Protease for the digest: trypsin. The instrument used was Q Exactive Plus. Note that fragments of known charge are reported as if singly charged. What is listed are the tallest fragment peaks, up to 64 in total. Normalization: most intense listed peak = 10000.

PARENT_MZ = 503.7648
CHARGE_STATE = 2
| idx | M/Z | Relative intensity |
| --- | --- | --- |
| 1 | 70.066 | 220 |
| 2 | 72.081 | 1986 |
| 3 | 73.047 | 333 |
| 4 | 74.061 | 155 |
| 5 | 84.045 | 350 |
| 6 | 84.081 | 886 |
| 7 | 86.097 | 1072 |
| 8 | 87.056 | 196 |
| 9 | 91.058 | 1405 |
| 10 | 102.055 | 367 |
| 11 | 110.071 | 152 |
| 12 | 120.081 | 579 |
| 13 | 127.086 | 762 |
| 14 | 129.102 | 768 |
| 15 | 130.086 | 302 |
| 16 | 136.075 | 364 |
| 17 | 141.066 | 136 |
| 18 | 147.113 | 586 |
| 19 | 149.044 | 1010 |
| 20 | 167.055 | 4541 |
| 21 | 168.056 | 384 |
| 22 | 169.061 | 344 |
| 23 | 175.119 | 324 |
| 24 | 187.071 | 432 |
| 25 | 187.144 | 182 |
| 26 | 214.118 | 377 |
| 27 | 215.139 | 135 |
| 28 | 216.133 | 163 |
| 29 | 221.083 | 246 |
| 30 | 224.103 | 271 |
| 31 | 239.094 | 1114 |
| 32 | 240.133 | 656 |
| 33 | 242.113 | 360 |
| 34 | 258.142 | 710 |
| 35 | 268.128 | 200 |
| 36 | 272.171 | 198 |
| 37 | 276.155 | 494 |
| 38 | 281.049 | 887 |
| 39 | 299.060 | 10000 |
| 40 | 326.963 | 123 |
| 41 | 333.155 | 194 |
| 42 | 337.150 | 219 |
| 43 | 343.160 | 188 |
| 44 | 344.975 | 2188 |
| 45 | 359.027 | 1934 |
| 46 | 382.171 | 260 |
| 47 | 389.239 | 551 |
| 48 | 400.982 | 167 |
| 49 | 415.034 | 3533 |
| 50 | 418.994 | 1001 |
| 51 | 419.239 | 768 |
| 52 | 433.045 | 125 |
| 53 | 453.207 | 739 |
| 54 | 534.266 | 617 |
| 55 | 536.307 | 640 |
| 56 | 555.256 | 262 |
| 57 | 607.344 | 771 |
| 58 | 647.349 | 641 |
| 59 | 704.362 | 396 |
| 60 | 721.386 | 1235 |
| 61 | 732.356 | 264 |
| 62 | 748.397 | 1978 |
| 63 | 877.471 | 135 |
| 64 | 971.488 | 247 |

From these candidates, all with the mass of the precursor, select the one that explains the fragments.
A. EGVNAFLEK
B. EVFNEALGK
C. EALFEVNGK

The answer is EGVNAFLEK, option A. b and y ions with a match: 8 for A, 2 for B and 2 for C.

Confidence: almost certain
Peak assignments:
  147.113 y(1)
  276.155 y(2)
  389.239 y(3)
  536.307 y(4)
  607.344 y(5)
  721.386 y(6)
  877.471 y(8)
  187.071 b(2)
  129.102 y(1)-H2O
  130.086 y(1)-NH3
  704.362 y(6)-NH3
  169.061 b(2)-H2O
  268.128 b(3)-H2O
  382.171 b(4)-H2O
  453.207 b(5)-H2O
  102.055 a(1)
  258.142 a(3)
  333.155 NAF internal
  72.081 imm(V)
  84.045 imm(E-H2O)
  84.081 imm(K-NH3)
  86.097 imm(L/I)
  87.056 imm(N)
  120.081 imm(F)